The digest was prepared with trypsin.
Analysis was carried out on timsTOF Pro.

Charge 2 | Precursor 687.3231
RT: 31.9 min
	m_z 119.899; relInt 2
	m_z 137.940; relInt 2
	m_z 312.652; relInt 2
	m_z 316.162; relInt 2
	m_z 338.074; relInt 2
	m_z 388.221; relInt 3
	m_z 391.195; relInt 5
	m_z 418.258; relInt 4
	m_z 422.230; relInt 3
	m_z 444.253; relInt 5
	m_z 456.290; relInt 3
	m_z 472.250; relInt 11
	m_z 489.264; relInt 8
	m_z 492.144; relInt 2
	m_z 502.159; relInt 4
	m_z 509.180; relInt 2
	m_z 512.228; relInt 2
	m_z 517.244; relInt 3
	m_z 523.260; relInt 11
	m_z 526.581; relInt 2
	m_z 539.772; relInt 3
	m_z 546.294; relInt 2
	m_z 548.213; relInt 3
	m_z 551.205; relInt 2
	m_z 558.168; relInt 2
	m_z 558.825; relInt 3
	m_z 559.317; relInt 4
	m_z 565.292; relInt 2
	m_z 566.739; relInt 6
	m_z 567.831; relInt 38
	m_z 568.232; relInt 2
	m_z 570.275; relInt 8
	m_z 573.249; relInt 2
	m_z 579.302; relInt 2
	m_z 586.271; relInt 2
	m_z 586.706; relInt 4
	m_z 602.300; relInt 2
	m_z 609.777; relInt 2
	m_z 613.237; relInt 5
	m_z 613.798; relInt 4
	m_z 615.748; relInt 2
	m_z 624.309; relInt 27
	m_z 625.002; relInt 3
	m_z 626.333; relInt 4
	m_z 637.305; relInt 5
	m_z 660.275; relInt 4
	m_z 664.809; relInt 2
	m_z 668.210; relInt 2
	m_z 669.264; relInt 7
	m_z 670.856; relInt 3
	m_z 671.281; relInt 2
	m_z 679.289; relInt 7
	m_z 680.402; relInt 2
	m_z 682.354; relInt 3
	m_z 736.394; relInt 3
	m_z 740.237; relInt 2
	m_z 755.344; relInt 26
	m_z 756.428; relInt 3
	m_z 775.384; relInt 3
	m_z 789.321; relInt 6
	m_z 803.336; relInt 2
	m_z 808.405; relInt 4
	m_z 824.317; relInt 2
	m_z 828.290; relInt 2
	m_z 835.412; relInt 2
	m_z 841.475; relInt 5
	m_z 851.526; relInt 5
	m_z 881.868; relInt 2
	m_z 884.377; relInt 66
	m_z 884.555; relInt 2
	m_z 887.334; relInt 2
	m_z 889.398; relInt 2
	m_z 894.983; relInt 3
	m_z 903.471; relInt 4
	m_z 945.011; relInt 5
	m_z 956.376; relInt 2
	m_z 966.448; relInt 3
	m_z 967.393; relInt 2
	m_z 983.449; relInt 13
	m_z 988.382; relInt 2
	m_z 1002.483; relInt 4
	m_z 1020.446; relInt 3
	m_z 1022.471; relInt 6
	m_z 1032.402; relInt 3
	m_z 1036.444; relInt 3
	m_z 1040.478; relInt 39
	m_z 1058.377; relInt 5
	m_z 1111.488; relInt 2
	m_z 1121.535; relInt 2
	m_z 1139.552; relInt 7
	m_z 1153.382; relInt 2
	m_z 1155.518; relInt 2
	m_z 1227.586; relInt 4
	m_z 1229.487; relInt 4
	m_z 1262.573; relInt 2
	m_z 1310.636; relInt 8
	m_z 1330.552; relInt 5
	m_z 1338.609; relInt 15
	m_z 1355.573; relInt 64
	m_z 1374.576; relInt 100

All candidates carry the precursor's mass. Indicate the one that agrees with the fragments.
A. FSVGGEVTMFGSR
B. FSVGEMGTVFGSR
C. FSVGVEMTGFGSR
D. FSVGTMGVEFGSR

Chosen: C (FSVGVEMTGFGSR). Ion types: b and y; matched: 6 for A, 6 for B, 10 for C and 6 for D.

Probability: 99%
Assignments:
| m/z | ion |
|---|---|
| 523.260 | y5 |
| 624.309 | y6 |
| 312.652 | y6++ |
| 755.344 | y7 |
| 884.377 | y8 |
| 983.449 | y9 |
| 1040.478 | y10 |
| 1139.552 | y11 |
| 570.275 | y11++ |
| 613.798 | y12++ |
| 391.195 | b4 |
| 966.448 | y9-NH3 |
| 1022.471 | y10-H2O |
| 512.228 | y10-NH3++ |
| 1121.535 | y11-H2O |
| 316.162 | b3-H2O |
| 472.250 | b5-H2O |